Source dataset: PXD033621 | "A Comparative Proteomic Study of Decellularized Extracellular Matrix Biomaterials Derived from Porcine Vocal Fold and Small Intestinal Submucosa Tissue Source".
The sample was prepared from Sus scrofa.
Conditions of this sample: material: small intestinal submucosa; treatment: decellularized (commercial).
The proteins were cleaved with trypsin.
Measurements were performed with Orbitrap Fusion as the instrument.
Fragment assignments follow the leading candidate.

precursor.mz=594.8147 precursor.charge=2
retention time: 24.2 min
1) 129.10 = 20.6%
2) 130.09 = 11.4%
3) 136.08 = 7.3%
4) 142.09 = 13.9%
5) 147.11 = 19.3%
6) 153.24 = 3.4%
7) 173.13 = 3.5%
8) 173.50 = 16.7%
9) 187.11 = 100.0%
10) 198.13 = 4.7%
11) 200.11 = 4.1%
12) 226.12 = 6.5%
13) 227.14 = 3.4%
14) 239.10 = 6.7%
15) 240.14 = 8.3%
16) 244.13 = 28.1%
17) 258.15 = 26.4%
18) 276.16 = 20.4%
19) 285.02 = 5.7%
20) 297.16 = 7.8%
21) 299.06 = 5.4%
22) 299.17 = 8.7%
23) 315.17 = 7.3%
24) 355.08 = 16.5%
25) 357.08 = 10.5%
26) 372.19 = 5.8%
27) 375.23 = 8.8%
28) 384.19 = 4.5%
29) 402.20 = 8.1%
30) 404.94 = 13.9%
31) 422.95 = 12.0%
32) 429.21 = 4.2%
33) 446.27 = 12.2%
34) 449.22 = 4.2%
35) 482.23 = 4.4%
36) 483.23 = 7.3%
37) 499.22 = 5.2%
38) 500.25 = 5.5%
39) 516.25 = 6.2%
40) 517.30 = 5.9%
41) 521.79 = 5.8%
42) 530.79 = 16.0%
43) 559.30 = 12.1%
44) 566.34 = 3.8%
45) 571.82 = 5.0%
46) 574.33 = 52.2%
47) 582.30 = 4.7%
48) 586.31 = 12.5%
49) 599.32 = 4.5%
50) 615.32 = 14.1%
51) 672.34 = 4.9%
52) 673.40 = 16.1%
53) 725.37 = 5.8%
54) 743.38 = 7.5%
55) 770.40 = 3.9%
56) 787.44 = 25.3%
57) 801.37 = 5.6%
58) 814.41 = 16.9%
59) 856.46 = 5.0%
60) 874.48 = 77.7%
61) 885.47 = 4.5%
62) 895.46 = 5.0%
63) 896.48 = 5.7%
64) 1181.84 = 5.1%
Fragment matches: 129.10: y1-H2O+ | 130.09: y1-NH3+ | 147.11: y1+ | 200.11: int GAA | 244.13: int GK[Carboxymethyl] | 258.15: y2-H2O+ | 276.16: y2+ | 297.16: b3-H2O+ | 299.17: int VGAA | 315.17: b3+ | 372.19: b8++ | 375.23: y3+ | 384.19: b4-H2O+ | 402.20: b4+ | 446.27: y4+ | 499.22: b5-NH3+ | 516.25: b5+ | 517.30: y5+ | 521.79: y10-H2O++ | 530.79: y10++ | 559.30: y11++ | 574.33: y6+ | 586.31: prec-NH3++ | 615.32: b6+ | 672.34: b7+ | 673.40: y7+ | 725.37: b8-H2O+ | 743.38: b8+ | 787.44: y8+ | 814.41: b9+ | 856.46: y9-H2O+ | 874.48: y9+ | 895.46: b10-H2O+
Candidate peptides: {"AGK[Carboxymethyl]SNVGAAVEK": 0.75, "other": 0.25}